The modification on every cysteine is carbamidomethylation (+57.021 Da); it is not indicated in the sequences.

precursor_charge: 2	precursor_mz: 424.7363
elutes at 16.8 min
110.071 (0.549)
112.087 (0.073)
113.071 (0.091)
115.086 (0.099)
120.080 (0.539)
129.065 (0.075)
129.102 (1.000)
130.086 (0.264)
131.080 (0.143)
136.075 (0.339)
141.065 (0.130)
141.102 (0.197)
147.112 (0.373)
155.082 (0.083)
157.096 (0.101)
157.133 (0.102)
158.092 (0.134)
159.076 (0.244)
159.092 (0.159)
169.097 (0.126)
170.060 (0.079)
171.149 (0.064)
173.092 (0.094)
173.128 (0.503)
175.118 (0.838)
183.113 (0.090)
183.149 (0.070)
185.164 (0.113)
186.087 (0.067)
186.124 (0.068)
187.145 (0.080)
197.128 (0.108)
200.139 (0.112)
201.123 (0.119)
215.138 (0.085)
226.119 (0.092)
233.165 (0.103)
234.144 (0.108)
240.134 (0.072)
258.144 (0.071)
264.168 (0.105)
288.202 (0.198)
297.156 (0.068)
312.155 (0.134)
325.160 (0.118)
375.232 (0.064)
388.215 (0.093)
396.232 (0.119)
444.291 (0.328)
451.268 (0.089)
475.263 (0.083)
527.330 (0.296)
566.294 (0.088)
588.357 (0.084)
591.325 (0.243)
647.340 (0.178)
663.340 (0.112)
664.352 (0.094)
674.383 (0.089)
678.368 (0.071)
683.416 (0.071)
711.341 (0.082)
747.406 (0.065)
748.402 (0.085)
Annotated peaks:
m/z 175.118: y1 +R
m/z 288.202: y2 +I
m/z 444.291: y4 +GV
m/z 591.325: y5 +M[Oxidation]
m/z 159.076: b2 +TG
m/z 258.144: b3 +V
m/z 158.092: y1-NH3
m/z 527.330: y5-CH4SO
m/z 683.416: y7-CH4SO
m/z 141.065: b2-H2O
m/z 240.134: b3-H2O
m/z 131.080: a2
m/z 112.087: immonium R-NH3
Best candidate: TGVM[Oxidation]GVIR
Conf.: high
Lower-ranked matches: n/a
Mods: oxidation on M4
Mass error: -0.6 ppm
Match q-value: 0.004
Precursor neutral mass: 847.458 Da
Stretches of unproven order: T1-G2, G5-V6

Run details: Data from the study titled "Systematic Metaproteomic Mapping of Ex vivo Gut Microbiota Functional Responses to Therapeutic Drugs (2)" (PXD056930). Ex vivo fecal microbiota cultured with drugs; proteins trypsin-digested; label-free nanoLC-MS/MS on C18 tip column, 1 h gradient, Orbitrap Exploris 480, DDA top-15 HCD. Sample conditions: organism: human gut metagenome; material: feces (ex vivo cultured gut microbiota). Proteolysis: trypsin. Run on Orbitrap Exploris 480, fragmented with HCD.